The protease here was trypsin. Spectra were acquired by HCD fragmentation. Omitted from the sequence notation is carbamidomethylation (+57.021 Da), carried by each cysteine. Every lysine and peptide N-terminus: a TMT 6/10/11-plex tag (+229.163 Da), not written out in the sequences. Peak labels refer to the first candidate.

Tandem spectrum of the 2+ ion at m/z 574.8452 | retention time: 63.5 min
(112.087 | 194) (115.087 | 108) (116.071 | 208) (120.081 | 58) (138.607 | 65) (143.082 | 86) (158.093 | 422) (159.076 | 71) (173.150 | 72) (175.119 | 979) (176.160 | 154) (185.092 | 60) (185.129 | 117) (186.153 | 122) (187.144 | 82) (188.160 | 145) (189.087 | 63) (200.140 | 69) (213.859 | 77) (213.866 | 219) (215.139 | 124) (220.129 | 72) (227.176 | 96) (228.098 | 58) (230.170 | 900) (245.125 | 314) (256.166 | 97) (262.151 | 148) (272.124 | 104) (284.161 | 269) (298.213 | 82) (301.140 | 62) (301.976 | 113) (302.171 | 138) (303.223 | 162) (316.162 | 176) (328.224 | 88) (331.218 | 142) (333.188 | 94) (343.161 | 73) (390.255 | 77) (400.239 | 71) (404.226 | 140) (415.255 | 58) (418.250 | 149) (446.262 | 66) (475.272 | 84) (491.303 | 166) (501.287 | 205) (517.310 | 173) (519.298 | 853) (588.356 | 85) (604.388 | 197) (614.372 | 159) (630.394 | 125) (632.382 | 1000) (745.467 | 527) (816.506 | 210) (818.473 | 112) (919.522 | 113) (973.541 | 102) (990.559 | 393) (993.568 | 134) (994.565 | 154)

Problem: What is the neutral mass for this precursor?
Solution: 1147.676 Da [(m/z − 1.00728) × 2].

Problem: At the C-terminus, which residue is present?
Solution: Arginine, symbol R.

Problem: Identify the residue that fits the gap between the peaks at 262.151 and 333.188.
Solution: The step is 71.037; alanine (A) has residue mass 71.037 and matches it.

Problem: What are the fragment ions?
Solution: 175.12 [y1 +R], 262.15 [y2 +S], 333.19 [y3 +A], 404.23 [y4 +A], 517.31 [y5 +L], 630.39 [y6 +I], 818.47 [y8 +ST], 331.22 [b1 +T], 418.25 [b2 +S], 519.30 [b3 +T], 632.38 [b4 +I], 745.47 [b5 +L], 816.51 [b6 +A], 158.09 [y1-17], 245.13 [y2-17], 316.16 [y3-17], 400.24 [b2-18], 501.29 [b3-18], 614.37 [b4-18], 303.22 [a1], 390.26 [a2], 491.30 [a3], 604.39 [a4], 115.09 [int AA-28], 143.08 [int AA], 159.08 [int AS], 185.13 [int LA], 187.14 [int TI-28], 189.09 [int ST], 215.14 [int TI], 227.18 [int IL], 256.17 [int LAA], 284.16 [int STI-18], 298.21 [int ILA], 302.17 [int STI], 328.22 [int TIL], 415.26 [int STIL], 112.09 [R-17 immonium], 230.17 [intact tag]

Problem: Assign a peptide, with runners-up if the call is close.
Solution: TSTILAASR (prob. 99%)